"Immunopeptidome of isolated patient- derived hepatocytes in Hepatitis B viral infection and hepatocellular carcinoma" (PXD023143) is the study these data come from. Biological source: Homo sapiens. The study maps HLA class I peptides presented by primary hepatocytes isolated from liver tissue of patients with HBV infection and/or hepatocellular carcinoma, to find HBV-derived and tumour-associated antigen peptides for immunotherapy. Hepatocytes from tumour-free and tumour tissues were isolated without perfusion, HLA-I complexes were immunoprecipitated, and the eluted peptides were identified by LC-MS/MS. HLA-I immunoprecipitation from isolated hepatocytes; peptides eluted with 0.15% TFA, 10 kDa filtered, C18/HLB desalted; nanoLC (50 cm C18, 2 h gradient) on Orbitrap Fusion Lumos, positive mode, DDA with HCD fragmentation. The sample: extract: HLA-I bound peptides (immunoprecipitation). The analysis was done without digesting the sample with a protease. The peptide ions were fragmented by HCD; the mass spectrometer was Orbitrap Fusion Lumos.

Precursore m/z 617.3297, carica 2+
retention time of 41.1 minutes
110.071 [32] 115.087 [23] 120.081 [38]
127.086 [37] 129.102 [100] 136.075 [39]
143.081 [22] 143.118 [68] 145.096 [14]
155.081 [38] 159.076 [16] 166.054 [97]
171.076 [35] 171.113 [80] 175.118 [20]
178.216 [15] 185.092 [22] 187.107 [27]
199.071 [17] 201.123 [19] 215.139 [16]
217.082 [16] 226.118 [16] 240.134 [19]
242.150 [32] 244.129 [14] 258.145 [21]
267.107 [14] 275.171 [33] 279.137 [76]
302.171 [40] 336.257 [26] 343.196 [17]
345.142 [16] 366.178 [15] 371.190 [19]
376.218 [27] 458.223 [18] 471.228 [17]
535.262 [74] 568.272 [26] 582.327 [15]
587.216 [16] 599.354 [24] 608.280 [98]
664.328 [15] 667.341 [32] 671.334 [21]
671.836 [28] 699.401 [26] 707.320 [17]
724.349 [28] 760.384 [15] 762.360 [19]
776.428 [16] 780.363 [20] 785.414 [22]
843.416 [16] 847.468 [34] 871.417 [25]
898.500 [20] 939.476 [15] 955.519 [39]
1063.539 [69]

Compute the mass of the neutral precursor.
1232.645 Da, found by subtracting 1.00728 from the m/z and multiplying the difference by 2.

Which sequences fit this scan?
VASEAKIQQLM[Oxidation]
Reliability: very strong

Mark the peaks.
143.12 is a2, 166.05 is y1, 171.11 is b2, 215.14 is y2-CH4SO, 240.13 is b3-H2O, 258.15 is b3, 279.14 is y2, 343.20 is y3-CH4SO, 458.22 is b5, 535.26 is y4, 699.40 is b7, 776.43 is y6, 847.47 is y7, 955.52 is b9, 1063.54 is y9

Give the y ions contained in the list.
y1, y2, y4, y6, y7 and y9.

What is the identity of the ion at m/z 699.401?
Ion b7 is the peak at m/z 699.401: the first 7 residues (VASEAKI), charge 1+.